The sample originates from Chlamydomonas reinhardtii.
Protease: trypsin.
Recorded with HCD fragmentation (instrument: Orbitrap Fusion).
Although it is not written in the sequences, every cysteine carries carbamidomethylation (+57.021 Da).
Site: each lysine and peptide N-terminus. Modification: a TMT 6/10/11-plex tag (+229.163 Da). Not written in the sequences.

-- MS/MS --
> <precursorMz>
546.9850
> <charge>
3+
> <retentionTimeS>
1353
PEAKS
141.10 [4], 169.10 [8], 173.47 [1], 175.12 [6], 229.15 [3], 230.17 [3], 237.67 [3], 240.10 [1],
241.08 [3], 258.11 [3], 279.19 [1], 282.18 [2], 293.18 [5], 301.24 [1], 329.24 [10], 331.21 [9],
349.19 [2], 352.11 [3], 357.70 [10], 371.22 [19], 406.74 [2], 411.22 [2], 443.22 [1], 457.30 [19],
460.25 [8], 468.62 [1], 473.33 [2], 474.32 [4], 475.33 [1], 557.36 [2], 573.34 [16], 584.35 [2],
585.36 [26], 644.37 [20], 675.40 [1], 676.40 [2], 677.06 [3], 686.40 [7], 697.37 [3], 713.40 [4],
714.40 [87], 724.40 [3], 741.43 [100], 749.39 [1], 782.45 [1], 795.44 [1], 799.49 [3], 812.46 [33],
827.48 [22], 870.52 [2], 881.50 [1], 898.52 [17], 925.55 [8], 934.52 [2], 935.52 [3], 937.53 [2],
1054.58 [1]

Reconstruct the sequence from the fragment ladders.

Given a precursor m/z of 546.9850 and a charge of 3+, the neutral mass equals 1637.933 Da.

y series, C-terminal end first, starting from the mass of water plus a proton (19.018):
y1 175.12: +156.10 = R
y 331.21: +156.09 = a gap that may be R, or G + V (this step gives no order)
y 460.25: +129.04 = E
y 573.34: +113.09 = L/I
y 644.37: +71.03 = A
y 741.43: +97.06 = P
y 812.46: +71.03 = A
y 925.55: +113.09 = L/I
y 1054.58: +129.03 = E
Mass difference, last y ion to MH+: 584.36 = a stretch that the mass alone does not identify

b ladder (N-terminus first), start = proton (1.007):
b1 329.24: +328.23 = V with the terminal +229.16
b2 457.30: +128.06 = Q
b3 585.36: +128.06 = Q
b4 714.40: +129.04 = E
b5 827.48: +113.08 = L/I
b6 898.52: +71.04 = A

Combined: VQQELAPALE[156.09 Da]R. These steps give only the mass of each gap. Read L as L or I.

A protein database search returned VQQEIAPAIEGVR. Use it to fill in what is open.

156.09: GV, 156.090 by calculation
The peptide's calculated mass is 1637.930 Da.

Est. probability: 99%
Annotated peaks: 175.12 (y1); 331.21 (y3); 460.25 (y4); 573.34 (y5); 644.37 (y6); 741.43 (y7); 371.22 (y7++); 812.46 (y8); 406.74 (y8++); 925.55 (y9); 1054.58 (y10); 329.24 (b1); 457.30 (b2); 585.36 (b3); 714.40 (b4); 827.48 (b5); 898.52 (b6); 443.22 (y4-NH3); 724.40 (y7-NH3); 795.44 (y8-NH3); 697.37 (b4-NH3); 881.50 (b6-NH3); 301.24 (a1); 557.36 (a3); 686.40 (a4); 799.49 (a5); 141.10 (internal-AP-CO); 169.10 (internal-AP); 240.10 (internal-QE-H2O); 258.11 (internal-QE); 282.18 (internal-IAP); 411.22 (internal-EIAP); 230.17 (intact tag)